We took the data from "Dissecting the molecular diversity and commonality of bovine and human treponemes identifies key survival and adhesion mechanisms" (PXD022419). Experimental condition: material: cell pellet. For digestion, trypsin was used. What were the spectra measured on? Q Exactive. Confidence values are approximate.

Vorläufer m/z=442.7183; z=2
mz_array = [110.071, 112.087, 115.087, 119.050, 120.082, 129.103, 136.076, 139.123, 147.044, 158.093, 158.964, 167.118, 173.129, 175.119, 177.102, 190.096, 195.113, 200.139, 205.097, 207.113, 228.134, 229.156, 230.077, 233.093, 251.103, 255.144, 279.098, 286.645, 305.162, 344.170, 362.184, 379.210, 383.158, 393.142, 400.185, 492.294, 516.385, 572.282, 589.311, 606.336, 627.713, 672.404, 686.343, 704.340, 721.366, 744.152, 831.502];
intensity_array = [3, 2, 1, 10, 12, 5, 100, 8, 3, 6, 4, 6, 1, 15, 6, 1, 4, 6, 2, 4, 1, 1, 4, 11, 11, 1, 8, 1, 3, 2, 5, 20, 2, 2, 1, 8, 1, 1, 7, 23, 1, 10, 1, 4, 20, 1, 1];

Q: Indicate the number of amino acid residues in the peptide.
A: It contains 7 residues.

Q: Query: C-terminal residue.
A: R, arginine.

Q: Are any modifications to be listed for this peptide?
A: No modification to report.

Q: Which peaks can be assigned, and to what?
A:
136.076: immonium Y
606.336: y(5)
379.210: y(3)
721.366: y(6)
175.119: y(1)
120.082: immonium F
251.103: a(2)
492.294: y(4)
279.098: b(2)
589.311: y(5)-NH3
177.102: internal-GF-CO
158.093: y(1)-NH3
200.139: internal-NI-CO
362.184: y(3)-NH3
704.340: y(6)-NH3
230.077: internal-DN
305.162: y(2)-NH3
393.142: b(3)
112.087: immonium R-NH3
205.097: internal-GF
400.185: internal-DNIG
228.134: internal-NI

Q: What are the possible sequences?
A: YDNIGFR
ID confidence: 99%

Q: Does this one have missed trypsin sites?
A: The peptide contains none.

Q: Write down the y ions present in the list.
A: y1, y3, y4, y5 and y6.